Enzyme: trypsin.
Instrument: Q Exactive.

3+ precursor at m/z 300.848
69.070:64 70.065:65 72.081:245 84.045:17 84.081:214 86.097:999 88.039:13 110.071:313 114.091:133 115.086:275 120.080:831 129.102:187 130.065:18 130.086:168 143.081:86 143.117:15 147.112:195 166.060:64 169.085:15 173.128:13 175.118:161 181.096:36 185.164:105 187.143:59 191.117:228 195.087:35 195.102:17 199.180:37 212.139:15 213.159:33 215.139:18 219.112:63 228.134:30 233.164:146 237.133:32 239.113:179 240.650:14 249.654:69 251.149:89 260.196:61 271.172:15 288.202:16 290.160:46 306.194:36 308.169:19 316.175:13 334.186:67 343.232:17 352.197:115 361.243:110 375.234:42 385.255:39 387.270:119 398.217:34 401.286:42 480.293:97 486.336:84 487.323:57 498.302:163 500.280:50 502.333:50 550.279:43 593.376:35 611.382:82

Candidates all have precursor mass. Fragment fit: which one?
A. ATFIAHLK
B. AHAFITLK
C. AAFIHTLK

C
Matched b and y ion counts: 2 for A, 3 for B and 8 for C.

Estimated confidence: 0.99
Fragment matches: 84.08 [imm K-17] | 86.10 [imm L/I] | 110.07 [imm H] | 115.09 [a2] | 120.08 [imm F] | 129.10 [y1-18] | 130.09 [y1-17] | 143.08 [b2] | 147.11 [y1] | 187.14 [TL-28 internal] | 191.12 [AF-28 internal] | 215.14 [TL internal] | 219.11 [AF internal] | 239.11 [HT internal] | 240.65 [y4-18^2] | 249.65 [y4^2] | 251.15 [IH internal] | 260.20 [y2] | 306.19 [y5^2] | 334.19 [IHT-18 internal] | 343.23 [y3-18] | 352.20 [IHT internal] | 361.24 [y3] | 398.22 [FIH internal] | 480.29 [y4-18] | 498.30 [y4] | 593.38 [y5-18] | 611.38 [y5]